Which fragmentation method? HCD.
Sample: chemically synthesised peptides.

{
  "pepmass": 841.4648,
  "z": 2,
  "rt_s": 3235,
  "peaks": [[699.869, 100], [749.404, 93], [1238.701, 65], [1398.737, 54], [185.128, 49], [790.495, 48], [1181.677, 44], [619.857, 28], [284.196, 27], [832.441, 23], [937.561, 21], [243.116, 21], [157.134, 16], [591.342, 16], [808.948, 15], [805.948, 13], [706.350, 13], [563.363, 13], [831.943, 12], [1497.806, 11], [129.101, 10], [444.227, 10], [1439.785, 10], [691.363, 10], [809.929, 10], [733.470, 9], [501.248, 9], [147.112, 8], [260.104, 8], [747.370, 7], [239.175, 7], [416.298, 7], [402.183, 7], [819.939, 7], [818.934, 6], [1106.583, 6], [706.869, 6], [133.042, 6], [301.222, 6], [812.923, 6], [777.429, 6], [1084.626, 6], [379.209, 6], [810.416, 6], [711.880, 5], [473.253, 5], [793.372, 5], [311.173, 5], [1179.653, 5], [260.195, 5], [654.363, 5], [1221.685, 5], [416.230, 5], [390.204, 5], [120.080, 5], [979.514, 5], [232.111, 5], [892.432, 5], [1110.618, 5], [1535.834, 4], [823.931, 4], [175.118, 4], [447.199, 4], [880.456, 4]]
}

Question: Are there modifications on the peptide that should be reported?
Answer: Yes, the peptide carries carbamidomethylation on C4.

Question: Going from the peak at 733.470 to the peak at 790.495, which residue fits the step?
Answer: Taking the difference yields 57.025, in agreement with glycine (G), residue mass 57.021.

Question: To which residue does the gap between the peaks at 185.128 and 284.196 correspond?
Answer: With a residue mass of 99.068, valine (V) matches the gap of 99.068.

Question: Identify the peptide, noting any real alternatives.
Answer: ALVC[+57.0215]GPFFGGIFRLK
Estimated probability: 0.99
Competing matches: none close

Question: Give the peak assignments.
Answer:
mz,ion
699.869,y(12)++
749.404,y(13)++
1238.701,y(11)
1398.737,y(12)
185.128,b(2)
790.495,y(7)
1181.677,y(10)
619.857,y(11)++
284.196,b(3)
937.561,y(8)
157.134,a(2)
591.342,y(10)++
805.948,y(14)++
563.363,y(4)
1497.806,y(13)
129.101,y(1)-H2O
444.227,b(4)
691.363,y(12)-NH3++
733.470,y(6)
501.248,b(5)
147.112,y(1)
260.104,internal VC[+57.0215]
416.298,y(3)
133.042,imm. C(cam)
1084.626,y(9)
711.880,b(13)++
473.253,a(5)
260.195,y(2)
1221.685,y(11)-NH3
416.230,a(4)
120.080,imm. F
232.111,internal VC[+57.0215]-CO
892.432,b(8)
1535.834,b(14)

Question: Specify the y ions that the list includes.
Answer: y1, y2, y3, y4, y6, y7, y8, y9, y10, y11, y12, y13 and y14.

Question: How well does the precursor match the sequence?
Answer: Theoretical m/z 841.4660; mass error -1.4 ppm.

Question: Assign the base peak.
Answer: The peak at m/z 699.869 belongs to y(12)++, i.e. the last 12 residues (CGPFFGGIFRLK), charge 2+.